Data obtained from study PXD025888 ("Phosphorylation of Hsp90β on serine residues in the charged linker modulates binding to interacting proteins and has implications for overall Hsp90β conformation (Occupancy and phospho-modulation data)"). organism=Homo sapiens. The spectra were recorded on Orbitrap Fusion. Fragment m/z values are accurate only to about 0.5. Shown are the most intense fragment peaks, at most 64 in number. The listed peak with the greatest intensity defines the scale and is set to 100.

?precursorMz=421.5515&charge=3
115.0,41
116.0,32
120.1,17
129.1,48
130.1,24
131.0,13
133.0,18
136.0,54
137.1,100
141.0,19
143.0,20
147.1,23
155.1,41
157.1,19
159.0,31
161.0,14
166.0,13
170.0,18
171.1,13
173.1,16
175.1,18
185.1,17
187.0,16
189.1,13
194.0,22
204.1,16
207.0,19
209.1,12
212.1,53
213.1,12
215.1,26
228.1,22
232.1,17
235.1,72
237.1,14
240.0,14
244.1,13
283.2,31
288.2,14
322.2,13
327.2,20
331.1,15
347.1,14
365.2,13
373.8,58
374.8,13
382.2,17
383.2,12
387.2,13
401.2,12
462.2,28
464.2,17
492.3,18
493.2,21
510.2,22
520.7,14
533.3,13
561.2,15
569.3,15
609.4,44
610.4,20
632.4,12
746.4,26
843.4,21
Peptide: AC(+57.02)STPHVQVAGK(+8.01) - 0.99
Chemical formula: C46[13C]6H87N15[15N]2O17S
Backbone bonds with an ion: 9 of 11
Protein: Rho GTPase-activating protein 6 (ARHGAP6, O43182)
Protein's organism: Homo sapiens
Order not fixed by the main ion series: A1-C2, S3-T4
Fragment matches:
137.1,y1-H2O
155.1,y1
212.1,y2
232.1,b2
283.2,y3
373.8,y7++
382.2,y4
492.3,y5-H2O
493.2,y5-NH3
510.2,y5
609.4,y6
610.4,y6 isotope
746.4,y7
843.4,y8